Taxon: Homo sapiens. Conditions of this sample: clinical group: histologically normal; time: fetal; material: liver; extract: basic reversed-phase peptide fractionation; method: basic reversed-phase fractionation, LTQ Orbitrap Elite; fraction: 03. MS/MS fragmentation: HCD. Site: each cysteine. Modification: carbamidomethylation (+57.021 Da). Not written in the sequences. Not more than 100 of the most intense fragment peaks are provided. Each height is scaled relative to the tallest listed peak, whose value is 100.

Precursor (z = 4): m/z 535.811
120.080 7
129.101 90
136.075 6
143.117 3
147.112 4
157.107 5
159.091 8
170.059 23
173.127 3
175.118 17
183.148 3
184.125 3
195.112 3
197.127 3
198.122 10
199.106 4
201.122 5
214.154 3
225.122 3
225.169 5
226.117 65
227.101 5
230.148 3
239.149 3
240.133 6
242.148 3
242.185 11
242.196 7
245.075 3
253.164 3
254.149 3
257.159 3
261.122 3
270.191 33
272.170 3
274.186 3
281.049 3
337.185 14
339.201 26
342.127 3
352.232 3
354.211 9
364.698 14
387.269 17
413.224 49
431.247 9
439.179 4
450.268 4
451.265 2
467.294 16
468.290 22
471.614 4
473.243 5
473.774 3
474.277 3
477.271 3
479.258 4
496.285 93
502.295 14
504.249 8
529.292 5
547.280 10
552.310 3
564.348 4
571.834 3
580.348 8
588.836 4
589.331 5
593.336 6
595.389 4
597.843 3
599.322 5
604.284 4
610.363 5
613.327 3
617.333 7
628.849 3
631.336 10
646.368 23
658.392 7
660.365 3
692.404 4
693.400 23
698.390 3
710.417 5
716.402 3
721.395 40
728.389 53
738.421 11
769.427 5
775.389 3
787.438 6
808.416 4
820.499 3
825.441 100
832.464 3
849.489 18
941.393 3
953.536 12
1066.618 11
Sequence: RIPEPQKPQLKPPEDIVR (0.99)
Formula: C96H162N28O27
Matched intensity: 73%
Protein match: Tight junction protein 1 (TJP1, Q07157)
Position in protein: 1325-1342
Stretches of unproven order: R1-I2
Ion assignments: 825.441 [y(7)]; 496.285 [b(4)]; 226.117 [internal PQ]; 728.389 [y(6)]; 413.224 [y(7)++]; 721.395 [b(6)]; 270.191 [b(2)]; 339.201 [internal PQL]; 693.400 [a(6)]; 646.368 [y(11)++]; 468.290 [a(4)]; 849.489 [b(7)]; 387.269 [y(3)]; 175.118 [y(1)]; 467.294 [internal KPQL]; 502.295 [y(4)]; 364.698 [y(6)++]; 953.536 [y(8)]; 1066.618 [y(9)]; 242.185 [internal LK]; 198.122 [internal PQ-CO]; 631.336 [y(5)]; 354.211 [internal PQK]; 431.247 [y(11)+++]; 242.196 [a(2)]; 658.392 [b(11)++]; 593.336 [b(5)]; 240.133 [b(4)-NH3++]; 589.331 [y(10)-NH3++]; 710.417 [y(12)++]; 157.107 [y(1)-H2O]; 529.292 [b(9)-NH3++]; 227.101 [internal PE]; 199.106 [internal PE-CO]; 479.258 [b(4)-NH3]; 471.614 [b(12)+++]; 588.836 [y(10)-H2O++]; 564.348 [internal PQLKP]; 439.179 [internal PPED]; 808.416 [y(7)-NH3]; 692.404 [internal PQKPQL]; 214.154 [internal QL-CO]; 242.148 [internal QL]; 184.125 [b(3)++]; 832.464 [b(7)-NH3]; 597.843 [y(10)++]; 195.112 [internal PP]; 245.075 [internal ED]; 274.186 [y(2)]; 257.159 [y(2)-NH3]; 253.164 [b(2)-NH3]; 477.271 [y(8)++]; 342.127 [internal PED]; 473.774 [b(8)++]; 613.327 [y(5)-H2O]; 451.265 [internal PQKP]